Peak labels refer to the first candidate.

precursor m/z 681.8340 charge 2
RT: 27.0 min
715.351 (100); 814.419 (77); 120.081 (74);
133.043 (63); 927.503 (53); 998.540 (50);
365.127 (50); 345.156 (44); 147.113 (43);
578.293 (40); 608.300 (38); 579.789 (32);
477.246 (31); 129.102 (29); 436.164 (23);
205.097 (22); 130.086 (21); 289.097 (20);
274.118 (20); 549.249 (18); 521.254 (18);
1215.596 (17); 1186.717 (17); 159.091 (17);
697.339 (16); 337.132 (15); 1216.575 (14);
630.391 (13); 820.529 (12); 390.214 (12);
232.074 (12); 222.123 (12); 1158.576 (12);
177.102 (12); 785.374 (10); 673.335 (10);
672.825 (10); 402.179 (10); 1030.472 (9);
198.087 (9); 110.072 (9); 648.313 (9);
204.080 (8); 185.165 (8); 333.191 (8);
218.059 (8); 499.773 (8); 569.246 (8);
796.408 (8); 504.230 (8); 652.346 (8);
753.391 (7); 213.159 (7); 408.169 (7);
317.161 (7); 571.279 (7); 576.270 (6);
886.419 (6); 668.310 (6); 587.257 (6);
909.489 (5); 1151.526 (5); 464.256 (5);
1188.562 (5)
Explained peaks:
ion	m/z
y(1) +K	147.113
y(2) +W	333.191
y(3) +G	390.214
y(4) +S	477.246
y(5) +T	578.293
y(6) +H	715.351
y(7) +V	814.419
y(8) +L	927.503
y(8)++	464.256
y(9) +A	998.540
y(9)++	499.773
y(10) +C[Carbamidomethyl]	1158.576
y(10)++	579.789
y(11) +G	1215.596
y(11)++	608.300
b(2) +FG	205.097
b(3) +C[Carbamidomethyl]	365.127
b(4) +A	436.164
b(5) +L	549.249
b(6) +V	648.313
b(7) +H	785.374
b(8) +T	886.419
b(10) +SG	1030.472
y(1)-H2O	129.102
y(1)-NH3	130.086
y(6)-H2O	697.339
y(7)-H2O	796.408
y(8)-H2O	909.489
y(10)-NH3++	571.279
a(2)	177.102
a(3)	337.132
a(4)	408.169
a(5)	521.254
prec-H2O++	672.825
int. LV-CO	185.165
int. C[Carbamidomethyl]A-CO	204.080
int. LV	213.159
int. GC[Carbamidomethyl]	218.059
int. C[Carbamidomethyl]A	232.074
int. GC[Carbamidomethyl]A	289.097
int. C[Carbamidomethyl]AL	345.156
int. GC[Carbamidomethyl]AL	402.179
Imm-H	110.072
Imm-F	120.081
Imm-C(cam)	133.043
Imm-W	159.091
ID: FGC[Carbamidomethyl]ALVHTSGWK, 0.99
PTMs: carbamidomethylation on C3
Molecular formula: C62H91N17O16S
Precursor error: -1.2 ppm
Explained intensity: 86%
Cleavages seen: 11 of 11
Protein match: Zinc phosphodiesterase ELAC protein 2 (ELAC2, Q9BQ52)
Position in protein: 649-660
Species: Homo sapiens
Measured neutral mass: 1361.653 Da
Residues the ladder does not order: none

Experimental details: The sample was sourced from Homo sapiens. Sample conditions: run type: fraction series; strain: Hep3B; material: cells; health: hepatocellular carcinoma; method: Q Exactive, data-dependent LC-MS/MS; fraction: fraction 15. The fragments were produced by HCD.